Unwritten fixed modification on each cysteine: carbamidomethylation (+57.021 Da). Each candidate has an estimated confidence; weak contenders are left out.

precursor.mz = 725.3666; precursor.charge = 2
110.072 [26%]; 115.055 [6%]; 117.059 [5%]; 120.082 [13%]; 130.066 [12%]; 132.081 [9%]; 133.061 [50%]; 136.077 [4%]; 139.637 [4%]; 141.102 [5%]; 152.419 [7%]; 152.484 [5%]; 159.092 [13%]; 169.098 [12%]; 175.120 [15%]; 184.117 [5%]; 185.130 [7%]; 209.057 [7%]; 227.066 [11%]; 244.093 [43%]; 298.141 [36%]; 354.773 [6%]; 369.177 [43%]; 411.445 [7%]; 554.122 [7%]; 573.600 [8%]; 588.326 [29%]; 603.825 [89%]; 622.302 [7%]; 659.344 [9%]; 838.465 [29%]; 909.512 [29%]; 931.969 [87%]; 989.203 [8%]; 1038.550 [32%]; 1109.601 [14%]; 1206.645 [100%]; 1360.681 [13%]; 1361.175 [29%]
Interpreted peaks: y1 175.120, y4 588.326, y6 838.465, y7 909.512, y8 1038.550, y9 1109.601, y10 1206.645, y10(2+) 603.825, b2 244.093, y11-NH3(2+) 659.344, b2-NH3 227.066, int. PA-CO 141.102, int. PA 169.098, int. AI 185.130, int. PAE 298.141, int. PAEA 369.177, immonium H 110.072, immonium W 159.092
Call: DQPAEAIHNWIR (confidence 99%)
PTMs: none
Elemental formula: C64H96N20O19
Theoretical neutral mass: 1448.7161 Da
Error: +1.8 ppm
Matched intensity: 64%
Backbone bonds with an ion: 7 of 11
Protein: Cytosolic 10-formyltetrahydrofolate dehydrogenase (ALDH1L1, O75891)
Residues: 214-225
Taxon: Homo sapiens
Order not fixed by the main ion series: D1-Q2, I7-H8, N9-I11

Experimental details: The origin of the sample is Homo sapiens. Fragmentation was done with HCD.